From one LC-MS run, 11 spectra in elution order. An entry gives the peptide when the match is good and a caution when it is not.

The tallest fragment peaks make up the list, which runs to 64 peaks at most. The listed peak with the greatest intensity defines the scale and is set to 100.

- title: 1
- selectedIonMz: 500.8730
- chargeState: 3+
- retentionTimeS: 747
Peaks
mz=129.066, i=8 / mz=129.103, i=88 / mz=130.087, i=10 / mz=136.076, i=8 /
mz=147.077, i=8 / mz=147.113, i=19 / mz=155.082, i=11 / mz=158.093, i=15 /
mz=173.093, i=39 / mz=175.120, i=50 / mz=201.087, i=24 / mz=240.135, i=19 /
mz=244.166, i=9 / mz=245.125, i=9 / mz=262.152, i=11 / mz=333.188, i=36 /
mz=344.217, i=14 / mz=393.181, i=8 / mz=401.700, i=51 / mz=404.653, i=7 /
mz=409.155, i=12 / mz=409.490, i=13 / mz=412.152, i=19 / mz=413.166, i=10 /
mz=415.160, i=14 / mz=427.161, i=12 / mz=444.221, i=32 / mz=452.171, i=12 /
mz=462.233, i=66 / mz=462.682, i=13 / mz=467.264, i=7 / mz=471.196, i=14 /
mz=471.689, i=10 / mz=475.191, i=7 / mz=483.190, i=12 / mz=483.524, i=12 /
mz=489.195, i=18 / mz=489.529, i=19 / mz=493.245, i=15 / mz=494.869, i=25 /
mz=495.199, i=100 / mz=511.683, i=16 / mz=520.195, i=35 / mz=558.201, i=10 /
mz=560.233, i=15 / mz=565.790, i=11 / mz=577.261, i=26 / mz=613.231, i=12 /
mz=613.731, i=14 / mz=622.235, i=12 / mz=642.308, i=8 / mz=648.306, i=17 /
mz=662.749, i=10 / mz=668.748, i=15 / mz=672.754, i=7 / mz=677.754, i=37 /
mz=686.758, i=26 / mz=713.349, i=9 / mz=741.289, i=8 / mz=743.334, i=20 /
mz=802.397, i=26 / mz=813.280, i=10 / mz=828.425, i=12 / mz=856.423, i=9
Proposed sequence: KEQYEHADEASR plus a calcium ion in place of two protons (+37.947 Da), site not determined (fairly confident)
Interpreted peaks: 175.120: y1, 262.152: y2, 333.188: y3, 462.233: y4, 577.261: y5, 648.306: y6, 393.181: y7^2+, 558.201: y9^2+, 622.235: y10^2+, 415.160: y10^3+, 686.758: y11^2+, 427.161: b6^2+, 462.682: b7^2+, 520.195: b8^2+, 158.093: y1-NH3, 245.125: y2-NH3, 444.221: y4-H2O, 560.233: y5-NH3, 613.231: y10-H2O^2+, 613.731: y10-NH3^2+, 677.754: y11-H2O^2+, 240.135: b2-H2O, 511.683: b8-NH3^2+, 494.869: precursor-H2O^3+, 495.199: precursor-NH3^3+, 173.093: int EA-CO, 201.087: int EA, 136.076: imm. Y

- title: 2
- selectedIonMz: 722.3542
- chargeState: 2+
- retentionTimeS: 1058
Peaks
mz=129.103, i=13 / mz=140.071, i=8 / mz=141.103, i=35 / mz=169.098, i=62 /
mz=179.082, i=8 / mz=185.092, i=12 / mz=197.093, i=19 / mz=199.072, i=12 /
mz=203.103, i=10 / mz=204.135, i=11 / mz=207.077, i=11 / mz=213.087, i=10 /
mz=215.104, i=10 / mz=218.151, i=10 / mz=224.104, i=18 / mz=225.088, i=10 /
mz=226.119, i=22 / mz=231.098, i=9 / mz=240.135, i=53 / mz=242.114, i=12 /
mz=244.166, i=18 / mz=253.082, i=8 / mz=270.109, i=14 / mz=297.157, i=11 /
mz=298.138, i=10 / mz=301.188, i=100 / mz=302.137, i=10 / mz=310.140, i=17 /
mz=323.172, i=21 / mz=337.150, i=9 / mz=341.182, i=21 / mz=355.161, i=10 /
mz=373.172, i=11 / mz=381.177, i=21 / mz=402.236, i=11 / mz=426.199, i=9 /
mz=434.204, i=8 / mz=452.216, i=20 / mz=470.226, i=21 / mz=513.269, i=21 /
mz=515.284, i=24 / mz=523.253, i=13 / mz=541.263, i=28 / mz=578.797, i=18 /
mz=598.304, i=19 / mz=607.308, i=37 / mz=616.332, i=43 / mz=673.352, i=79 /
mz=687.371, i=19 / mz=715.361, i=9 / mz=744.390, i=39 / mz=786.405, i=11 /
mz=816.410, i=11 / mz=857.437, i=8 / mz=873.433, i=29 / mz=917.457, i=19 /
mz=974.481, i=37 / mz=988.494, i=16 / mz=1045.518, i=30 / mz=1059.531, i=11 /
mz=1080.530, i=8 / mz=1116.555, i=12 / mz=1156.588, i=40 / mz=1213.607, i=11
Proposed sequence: no peptide assigned

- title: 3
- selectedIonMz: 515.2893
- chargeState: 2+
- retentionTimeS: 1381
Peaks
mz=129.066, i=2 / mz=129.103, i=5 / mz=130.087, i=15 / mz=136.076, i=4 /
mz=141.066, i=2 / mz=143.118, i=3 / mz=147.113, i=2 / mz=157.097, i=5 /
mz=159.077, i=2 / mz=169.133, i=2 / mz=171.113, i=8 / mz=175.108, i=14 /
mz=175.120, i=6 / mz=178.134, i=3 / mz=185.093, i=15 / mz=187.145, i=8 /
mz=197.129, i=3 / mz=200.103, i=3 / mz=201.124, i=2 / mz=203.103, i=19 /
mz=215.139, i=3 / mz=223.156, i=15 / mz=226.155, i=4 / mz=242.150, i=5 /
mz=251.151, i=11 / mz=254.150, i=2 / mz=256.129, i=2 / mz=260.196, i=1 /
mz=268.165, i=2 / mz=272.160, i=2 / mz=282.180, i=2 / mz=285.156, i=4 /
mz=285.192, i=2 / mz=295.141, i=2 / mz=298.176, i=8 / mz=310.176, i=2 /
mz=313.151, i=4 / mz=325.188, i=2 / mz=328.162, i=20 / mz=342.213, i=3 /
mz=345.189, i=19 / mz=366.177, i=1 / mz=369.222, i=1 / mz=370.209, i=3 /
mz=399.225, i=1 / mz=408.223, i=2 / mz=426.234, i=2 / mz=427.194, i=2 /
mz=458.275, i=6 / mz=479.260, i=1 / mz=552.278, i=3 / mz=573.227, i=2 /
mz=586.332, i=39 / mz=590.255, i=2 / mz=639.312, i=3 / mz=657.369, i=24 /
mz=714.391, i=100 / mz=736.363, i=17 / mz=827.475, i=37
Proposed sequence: TTIGAAGLP[+15.9949]GR (leaning)
Interpreted peaks: 175.120: y1, 345.189: y3, 458.275: y4, 586.332: y6, 657.369: y7, 714.391: y8, 827.475: y9, 203.103: b2, 328.162: y3-NH3, 285.156: y6-NH3^2+, 185.093: b2-H2O, 298.176: b3-H2O, 426.234: b5-H2O, 175.108: a2, 129.066: int GA, 143.118: int IG-CO, 171.113: int IG, 187.145: int TI-CO, 197.129: int TI-H2O, 200.103: int GAA, 215.139: int TI, 242.150: int IGA, 254.150: int TIG-H2O, 272.160: int TIG

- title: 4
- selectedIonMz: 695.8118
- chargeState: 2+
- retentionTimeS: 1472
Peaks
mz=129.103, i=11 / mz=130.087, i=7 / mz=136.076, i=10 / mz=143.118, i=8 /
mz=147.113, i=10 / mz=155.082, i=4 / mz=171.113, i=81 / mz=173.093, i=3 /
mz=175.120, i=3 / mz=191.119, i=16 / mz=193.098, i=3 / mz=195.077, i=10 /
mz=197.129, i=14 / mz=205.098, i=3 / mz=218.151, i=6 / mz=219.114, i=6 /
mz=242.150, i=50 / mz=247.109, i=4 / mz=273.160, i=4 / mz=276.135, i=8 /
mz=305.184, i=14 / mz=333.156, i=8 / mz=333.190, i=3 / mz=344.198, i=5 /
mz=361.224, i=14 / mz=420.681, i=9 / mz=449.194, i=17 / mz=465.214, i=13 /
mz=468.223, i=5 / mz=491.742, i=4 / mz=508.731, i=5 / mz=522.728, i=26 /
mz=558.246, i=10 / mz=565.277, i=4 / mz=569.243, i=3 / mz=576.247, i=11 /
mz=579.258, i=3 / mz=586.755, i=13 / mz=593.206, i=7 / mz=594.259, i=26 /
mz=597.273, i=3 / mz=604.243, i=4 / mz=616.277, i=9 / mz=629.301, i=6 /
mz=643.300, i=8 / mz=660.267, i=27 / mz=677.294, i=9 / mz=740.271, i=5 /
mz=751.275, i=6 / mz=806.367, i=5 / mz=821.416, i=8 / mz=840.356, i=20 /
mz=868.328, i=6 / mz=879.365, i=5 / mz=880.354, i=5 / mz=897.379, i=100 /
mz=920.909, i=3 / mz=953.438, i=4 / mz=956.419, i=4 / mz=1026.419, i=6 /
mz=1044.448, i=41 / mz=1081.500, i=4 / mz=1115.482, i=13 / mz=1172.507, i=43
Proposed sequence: no peptide assigned

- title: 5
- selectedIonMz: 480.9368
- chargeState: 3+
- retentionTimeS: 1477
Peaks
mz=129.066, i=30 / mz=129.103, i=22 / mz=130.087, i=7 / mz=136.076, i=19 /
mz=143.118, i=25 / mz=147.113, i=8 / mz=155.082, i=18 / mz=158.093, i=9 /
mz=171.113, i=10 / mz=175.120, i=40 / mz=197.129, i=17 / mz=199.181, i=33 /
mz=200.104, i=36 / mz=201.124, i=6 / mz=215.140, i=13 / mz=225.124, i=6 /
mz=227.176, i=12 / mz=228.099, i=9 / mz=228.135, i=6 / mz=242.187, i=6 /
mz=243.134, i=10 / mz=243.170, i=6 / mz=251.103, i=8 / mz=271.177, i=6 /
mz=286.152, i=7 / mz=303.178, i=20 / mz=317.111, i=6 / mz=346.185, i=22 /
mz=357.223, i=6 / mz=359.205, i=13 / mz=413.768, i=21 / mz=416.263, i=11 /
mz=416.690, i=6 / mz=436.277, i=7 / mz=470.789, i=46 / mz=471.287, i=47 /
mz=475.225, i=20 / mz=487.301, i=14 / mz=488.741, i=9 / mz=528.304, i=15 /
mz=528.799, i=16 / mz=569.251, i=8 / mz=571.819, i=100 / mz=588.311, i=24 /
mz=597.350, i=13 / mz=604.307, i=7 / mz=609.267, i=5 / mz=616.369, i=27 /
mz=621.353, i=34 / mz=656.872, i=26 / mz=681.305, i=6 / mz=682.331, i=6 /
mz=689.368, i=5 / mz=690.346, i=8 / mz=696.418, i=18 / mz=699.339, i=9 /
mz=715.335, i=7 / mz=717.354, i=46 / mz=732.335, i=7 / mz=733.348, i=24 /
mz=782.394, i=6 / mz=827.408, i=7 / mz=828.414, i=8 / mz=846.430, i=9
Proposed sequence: GAAVSN[+0.9840]NIVVRPSR (leaning); alternatively GAAVSNN[+0.9840]IVVRPSR (doubtful)
Interpreted peaks for the leading candidate: 175.120: y1, 359.205: y3, 357.223: y6^2+, 413.768: y7^2+, 470.789: y8^2+, 528.304: y9^2+, 571.819: y10^2+, 621.353: y11^2+, 656.872: y12^2+, 129.066: b2, 200.104: b3, 158.093: y1-NH3, 597.350: y5-NH3, 696.418: y6-NH3, 317.111: int SN[+0.9840]N, 471.287: y8^2+ M+1

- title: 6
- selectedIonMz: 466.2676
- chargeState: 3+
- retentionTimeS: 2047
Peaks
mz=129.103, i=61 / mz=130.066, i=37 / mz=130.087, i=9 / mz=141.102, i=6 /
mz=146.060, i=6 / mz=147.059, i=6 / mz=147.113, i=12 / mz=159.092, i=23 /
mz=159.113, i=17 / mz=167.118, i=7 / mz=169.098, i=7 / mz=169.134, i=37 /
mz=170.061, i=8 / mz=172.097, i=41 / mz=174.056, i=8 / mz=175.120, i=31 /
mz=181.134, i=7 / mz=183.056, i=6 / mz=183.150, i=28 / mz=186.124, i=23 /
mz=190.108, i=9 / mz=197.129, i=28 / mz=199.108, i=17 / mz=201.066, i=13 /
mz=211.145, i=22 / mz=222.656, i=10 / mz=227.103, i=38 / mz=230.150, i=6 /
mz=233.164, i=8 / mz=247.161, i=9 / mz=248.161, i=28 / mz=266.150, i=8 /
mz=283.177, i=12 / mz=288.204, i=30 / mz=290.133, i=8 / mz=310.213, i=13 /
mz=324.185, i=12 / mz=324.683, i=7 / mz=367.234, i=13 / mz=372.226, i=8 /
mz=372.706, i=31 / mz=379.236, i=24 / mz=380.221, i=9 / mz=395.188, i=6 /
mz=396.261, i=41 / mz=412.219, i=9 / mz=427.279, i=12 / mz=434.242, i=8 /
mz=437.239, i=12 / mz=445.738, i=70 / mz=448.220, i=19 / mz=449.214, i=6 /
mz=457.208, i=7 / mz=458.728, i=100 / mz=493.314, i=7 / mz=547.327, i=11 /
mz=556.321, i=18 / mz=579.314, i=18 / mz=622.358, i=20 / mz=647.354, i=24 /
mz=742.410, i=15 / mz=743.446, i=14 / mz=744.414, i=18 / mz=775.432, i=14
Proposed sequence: GKPLPEPVLW[+31.9898]TK (fairly confident)
Interpreted peaks: 147.113: y1, 248.161: y2, 579.314: y4, 775.432: y6, 186.124: b2, 283.177: b3, 396.261: b4, 493.314: b5, 247.161: b5^2+, 622.358: b6, 129.103: y1-H2O, 130.087: y1-NH3, 230.150: y2-H2O, 448.220: y3-H2O, 169.098: b2-NH3, 266.150: b3-NH3, 379.236: b4-NH3, 310.213: int PVL, 437.239: int PLPE, 159.092: imm. W

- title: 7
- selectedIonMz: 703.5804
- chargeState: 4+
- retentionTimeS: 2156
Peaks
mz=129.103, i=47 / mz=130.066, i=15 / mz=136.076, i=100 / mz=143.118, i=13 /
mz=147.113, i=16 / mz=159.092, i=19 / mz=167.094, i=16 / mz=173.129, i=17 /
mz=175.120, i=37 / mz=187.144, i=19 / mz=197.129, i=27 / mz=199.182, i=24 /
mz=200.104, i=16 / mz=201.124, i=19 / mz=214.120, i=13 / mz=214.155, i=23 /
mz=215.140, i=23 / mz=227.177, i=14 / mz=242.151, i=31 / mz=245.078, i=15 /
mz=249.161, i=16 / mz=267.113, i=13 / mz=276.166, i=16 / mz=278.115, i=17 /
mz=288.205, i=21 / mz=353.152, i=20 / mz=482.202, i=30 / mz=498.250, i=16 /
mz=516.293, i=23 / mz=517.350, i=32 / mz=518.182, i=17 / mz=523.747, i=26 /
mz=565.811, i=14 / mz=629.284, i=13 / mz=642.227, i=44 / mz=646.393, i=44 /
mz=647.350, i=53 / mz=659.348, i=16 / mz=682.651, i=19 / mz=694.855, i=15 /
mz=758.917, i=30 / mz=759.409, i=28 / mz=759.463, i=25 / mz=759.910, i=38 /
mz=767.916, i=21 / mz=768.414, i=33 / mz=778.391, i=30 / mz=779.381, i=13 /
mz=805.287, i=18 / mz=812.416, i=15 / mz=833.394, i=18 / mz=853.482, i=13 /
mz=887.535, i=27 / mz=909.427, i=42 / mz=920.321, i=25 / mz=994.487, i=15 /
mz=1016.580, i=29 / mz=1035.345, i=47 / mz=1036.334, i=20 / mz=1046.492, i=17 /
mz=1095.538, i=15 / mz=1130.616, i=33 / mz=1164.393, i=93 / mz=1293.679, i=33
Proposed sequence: [+57.0215]-SAHEC[+57.0215]YDDEIQLYNEQIETLRK (tentative); alternatively SAH[+57.0215]EC[+57.0215]YDDEIQLYNEQIETLRK (doubtful)
Interpreted peaks for the leading candidate: 147.113: y1, 517.350: y4, 646.393: y5, 759.463: y6, 887.535: y7, 1016.580: y8, 1130.616: y9, 565.811: y9^2+, 1293.679: y10, 647.350: y10^2+, 767.916: y12^2+, 353.152: b3, 482.202: b4, 642.227: b5, 805.287: b6, 920.321: b7, 1035.345: b8, 518.182: b8^2+, 1164.393: b9, 129.103: y1-H2O, 758.917: y12-H2O^2+, 759.409: y12-NH3^2+, 187.144: int TL-CO, 197.129: int TL-H2O, 214.155: int IQ-CO, 215.140: int TL, 242.151: int IQ, 245.078: int DE, 278.115: int YN, 136.076: imm. Y, 759.910: y12-NH3^2+ M+1, 768.414: y12^2+ M+1

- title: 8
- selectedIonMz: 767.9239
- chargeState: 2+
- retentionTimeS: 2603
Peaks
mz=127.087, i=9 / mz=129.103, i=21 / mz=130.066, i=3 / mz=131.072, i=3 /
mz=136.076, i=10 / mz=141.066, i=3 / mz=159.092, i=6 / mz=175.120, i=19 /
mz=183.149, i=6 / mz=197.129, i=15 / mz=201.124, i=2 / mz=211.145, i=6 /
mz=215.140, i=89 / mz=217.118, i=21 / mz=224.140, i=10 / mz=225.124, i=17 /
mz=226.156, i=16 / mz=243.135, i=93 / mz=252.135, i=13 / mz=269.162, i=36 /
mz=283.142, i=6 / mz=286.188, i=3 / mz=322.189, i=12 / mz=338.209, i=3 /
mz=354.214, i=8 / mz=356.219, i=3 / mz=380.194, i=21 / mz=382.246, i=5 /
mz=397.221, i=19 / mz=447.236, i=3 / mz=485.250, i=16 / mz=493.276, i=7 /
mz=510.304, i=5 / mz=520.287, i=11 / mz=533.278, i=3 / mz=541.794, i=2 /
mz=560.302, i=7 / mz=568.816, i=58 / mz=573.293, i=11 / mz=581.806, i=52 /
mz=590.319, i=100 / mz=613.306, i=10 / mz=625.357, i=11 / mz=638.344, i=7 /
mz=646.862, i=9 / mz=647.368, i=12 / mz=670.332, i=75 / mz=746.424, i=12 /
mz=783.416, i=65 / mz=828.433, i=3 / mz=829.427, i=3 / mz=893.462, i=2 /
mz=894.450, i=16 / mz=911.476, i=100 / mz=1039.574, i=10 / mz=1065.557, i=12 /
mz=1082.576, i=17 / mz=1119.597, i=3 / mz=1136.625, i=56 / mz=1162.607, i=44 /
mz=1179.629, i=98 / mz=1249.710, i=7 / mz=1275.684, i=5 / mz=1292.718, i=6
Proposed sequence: ELLPK[+43.0058]QLGQYFR (fairly confident)
Interpreted peaks: 175.120: y1, 322.189: y2, 485.250: y3, 613.306: y4, 670.332: y5, 783.416: y6, 911.476: y7, 1082.576: y8, 541.794: y8^2+, 1179.629: y9, 590.319: y9^2+, 1292.718: y10, 646.862: y10^2+, 243.135: b2, 356.219: b3, 894.450: y7-NH3, 1065.557: y8-NH3, 533.278: y8-NH3^2+, 1162.607: y9-NH3, 581.806: y9-NH3^2+, 1275.684: y10-NH3, 638.344: y10-NH3^2+, 225.124: b2-H2O, 338.209: b3-H2O, 215.140: a2, 183.149: int LP-CO, 211.145: int LP, 269.162: int PK[+43.0058], 382.246: int LPK[+43.0058], 397.221: int PK[+43.0058]Q, 510.304: int LPK[+43.0058]Q, 136.076: imm. Y, 647.368: y10^2+ M+1

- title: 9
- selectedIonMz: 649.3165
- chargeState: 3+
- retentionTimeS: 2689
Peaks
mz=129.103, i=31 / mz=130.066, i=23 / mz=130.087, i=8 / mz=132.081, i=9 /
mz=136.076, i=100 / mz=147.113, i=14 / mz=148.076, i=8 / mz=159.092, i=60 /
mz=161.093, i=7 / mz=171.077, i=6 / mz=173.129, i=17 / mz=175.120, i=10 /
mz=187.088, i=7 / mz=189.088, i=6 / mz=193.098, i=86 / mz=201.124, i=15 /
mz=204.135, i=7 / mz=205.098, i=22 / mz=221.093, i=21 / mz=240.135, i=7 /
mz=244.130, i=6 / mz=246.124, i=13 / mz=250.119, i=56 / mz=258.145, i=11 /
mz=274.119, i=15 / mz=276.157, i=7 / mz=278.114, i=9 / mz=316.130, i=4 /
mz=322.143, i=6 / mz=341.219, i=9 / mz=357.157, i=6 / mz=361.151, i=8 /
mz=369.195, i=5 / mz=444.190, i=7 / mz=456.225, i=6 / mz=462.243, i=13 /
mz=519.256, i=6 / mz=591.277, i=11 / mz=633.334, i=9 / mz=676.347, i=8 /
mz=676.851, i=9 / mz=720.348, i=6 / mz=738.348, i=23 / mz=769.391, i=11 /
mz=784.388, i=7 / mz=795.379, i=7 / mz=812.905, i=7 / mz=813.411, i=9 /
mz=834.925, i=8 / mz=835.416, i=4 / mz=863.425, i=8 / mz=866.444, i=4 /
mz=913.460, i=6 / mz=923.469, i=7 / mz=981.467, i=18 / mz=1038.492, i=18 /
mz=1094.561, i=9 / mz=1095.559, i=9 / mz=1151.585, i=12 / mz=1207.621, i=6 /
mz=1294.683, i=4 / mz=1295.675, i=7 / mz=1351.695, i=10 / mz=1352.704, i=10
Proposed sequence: not identified

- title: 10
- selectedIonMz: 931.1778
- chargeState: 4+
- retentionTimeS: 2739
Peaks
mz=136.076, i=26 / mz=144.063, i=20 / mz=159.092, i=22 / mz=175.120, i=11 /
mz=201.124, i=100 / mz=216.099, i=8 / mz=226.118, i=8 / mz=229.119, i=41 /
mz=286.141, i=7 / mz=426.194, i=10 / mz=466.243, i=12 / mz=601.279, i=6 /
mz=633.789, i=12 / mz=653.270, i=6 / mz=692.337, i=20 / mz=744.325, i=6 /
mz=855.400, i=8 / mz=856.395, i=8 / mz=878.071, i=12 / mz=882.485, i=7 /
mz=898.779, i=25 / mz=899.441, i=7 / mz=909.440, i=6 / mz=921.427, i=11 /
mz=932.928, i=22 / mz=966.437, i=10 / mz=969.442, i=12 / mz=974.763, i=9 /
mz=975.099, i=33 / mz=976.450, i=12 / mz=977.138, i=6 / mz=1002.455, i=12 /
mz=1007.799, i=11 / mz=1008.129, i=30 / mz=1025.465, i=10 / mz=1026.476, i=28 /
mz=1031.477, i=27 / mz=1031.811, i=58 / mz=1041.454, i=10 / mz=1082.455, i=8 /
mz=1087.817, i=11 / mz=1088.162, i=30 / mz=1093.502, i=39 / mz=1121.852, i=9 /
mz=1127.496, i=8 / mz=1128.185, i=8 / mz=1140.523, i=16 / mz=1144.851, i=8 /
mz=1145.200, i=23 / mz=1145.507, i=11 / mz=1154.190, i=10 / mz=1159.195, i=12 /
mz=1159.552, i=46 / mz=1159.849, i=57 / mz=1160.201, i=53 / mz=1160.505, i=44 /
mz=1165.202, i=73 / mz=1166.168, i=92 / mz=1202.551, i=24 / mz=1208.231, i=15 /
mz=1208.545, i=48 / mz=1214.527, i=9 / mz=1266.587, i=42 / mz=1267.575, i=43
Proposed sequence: VEGGTWAVYERPNFAGYMYILPQGEYPEYQR with a potassium ion in place of a proton (+37.956 Da) (unlocalised) (tentative)
Interpreted peaks: 175.120: y1, 466.243: y3, 692.337: y5, 855.400: y6, 1041.454: y8, 1266.587: y10, 633.789: y10^2+, 974.763: y23^3+, 1007.799: y24^3+, 1031.477: y25^3+, 1093.502: y26^3+, 1165.202: y29^3+, 1208.231: y30^3+, 229.119: b2, 286.141: b3, 966.437: y7-H2O, 426.194: b5-H2O, 201.124: a2, 216.099: int GGT, 136.076: imm. Y, 159.092: imm. W, 1008.129: y24^3+ M+1, 1031.811: y25^3+ M+1

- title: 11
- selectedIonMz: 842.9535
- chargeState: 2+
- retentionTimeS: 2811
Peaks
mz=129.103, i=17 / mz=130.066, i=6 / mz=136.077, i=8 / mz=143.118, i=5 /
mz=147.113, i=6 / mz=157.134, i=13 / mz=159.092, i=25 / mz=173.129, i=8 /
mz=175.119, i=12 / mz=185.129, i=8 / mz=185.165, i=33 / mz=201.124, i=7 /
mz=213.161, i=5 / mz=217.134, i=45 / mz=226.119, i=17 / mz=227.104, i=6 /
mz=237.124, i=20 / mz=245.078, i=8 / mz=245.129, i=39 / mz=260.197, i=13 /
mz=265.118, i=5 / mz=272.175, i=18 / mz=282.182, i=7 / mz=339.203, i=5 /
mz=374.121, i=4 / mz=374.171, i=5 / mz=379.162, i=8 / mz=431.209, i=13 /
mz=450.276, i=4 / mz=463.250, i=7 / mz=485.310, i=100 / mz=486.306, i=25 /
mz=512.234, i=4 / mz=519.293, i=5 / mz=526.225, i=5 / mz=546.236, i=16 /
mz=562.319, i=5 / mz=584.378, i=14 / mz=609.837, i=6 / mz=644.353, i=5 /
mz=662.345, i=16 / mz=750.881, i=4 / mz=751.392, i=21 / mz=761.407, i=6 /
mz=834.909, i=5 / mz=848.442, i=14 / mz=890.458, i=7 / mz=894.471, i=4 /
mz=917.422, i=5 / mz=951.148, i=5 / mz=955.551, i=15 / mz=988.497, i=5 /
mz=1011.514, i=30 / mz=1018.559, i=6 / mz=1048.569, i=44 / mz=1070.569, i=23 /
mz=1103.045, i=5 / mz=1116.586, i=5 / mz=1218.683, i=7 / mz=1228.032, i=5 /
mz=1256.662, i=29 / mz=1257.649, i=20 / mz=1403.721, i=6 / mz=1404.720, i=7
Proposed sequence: ALPFWN[+0.9840]EEIVPQIK (confident)
Interpreted peaks: 147.113: y1, 260.197: y2, 485.310: y4, 584.378: y5, 955.551: y8, 1070.569: y9, 1256.662: y10, 1403.721: y11, 185.129: b2, 282.182: b3, 129.103: y1-H2O, 157.134: a2, 339.203: int PQI, 374.121: int N[+0.9840]EE, 431.209: int PFW, 546.236: int PFWN[+0.9840], 159.092: imm. W, 1404.720: y11 M+1

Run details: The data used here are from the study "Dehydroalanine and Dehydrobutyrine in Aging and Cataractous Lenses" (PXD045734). Sample: Homo sapiens. Experimental condition: material: lens fiber cells; extract: urea-insoluble fraction. The proteins were cleaved with trypsin. The spectra come from Q Exactive, and fragmentation was by HCD.